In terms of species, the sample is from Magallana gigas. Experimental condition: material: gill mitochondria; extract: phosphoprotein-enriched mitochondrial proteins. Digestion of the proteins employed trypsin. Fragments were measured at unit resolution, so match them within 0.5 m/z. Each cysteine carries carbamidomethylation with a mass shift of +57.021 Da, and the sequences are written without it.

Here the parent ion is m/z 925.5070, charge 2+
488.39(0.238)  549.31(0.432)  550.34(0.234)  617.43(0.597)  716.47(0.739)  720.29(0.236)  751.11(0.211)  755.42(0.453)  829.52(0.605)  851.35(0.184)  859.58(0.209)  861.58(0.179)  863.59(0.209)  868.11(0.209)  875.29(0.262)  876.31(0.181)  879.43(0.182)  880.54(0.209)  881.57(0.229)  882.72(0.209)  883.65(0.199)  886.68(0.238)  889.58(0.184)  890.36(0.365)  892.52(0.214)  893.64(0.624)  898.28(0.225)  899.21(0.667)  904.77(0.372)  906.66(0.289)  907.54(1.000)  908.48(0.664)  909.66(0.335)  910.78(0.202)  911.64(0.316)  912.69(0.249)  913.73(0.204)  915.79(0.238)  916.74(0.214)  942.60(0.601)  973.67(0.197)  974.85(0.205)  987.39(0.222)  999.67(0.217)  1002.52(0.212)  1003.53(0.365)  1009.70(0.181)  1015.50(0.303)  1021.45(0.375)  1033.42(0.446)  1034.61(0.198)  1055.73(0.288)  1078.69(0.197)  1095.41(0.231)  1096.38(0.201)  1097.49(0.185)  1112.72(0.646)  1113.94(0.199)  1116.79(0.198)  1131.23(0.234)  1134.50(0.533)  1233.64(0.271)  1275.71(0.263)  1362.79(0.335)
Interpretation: SDVWSYGILLVEIVTR
Confidence: confident
Modifications: none
Theoretical neutral mass: 1848.9985 Da
Error: +0.5 ppm
Cleavages seen: 9 of 15
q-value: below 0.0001
Observed mass: 1848.999 Da
Order taken from the database: S1-W4, I13-R16
Assigned peaks: 488.39 is y4; 617.43 is y5; 716.47 is y6; 720.29 is b6-H2O; 829.52 is y7; 890.36 is b8-H2O; 942.60 is y8; 1003.53 is b9-H2O; 1021.45 is b9; 1055.73 is y9; 1112.72 is y10; 1134.50 is b10; 1233.64 is b11; 1275.71 is y11; 1362.79 is y12